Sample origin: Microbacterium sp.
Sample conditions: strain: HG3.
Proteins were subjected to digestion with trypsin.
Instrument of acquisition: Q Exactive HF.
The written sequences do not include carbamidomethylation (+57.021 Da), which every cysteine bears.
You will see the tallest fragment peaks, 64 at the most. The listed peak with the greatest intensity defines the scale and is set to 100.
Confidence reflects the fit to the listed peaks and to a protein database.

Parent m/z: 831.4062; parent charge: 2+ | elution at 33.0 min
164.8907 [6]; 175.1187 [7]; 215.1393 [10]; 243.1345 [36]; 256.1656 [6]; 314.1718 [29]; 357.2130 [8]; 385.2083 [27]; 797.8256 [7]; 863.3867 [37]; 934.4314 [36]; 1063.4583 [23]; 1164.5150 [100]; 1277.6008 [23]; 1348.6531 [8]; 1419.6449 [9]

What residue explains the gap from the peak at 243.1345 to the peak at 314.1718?
Measured gap 71.0373 versus residue mass 71.0371: a match to alanine (A).

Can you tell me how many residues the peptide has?
Residue count: 17.

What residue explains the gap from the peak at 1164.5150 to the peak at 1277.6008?
The gap amounts to 113.0858; the matching residue is leucine or isoleucine (L/I) at residue mass 113.0841.

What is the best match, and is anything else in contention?
LEAAITEAGSEEAGSAR (99%)

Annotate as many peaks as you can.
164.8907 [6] ?; 175.1187 [7] y1; 215.1393 [10] a2; 243.1345 [36] b2; 256.1656 [6] AAI internal; 314.1718 [29] b3; 357.2130 [8] a4; 385.2083 [27] b4; 797.8256 [7] ?; 863.3867 [37] y9; 934.4314 [36] y10; 1063.4583 [23] y11; 1164.5150 [100] y12; 1277.6008 [23] y13; 1348.6531 [8] ?; 1419.6449 [9] ?

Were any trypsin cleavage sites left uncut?
No missed sites.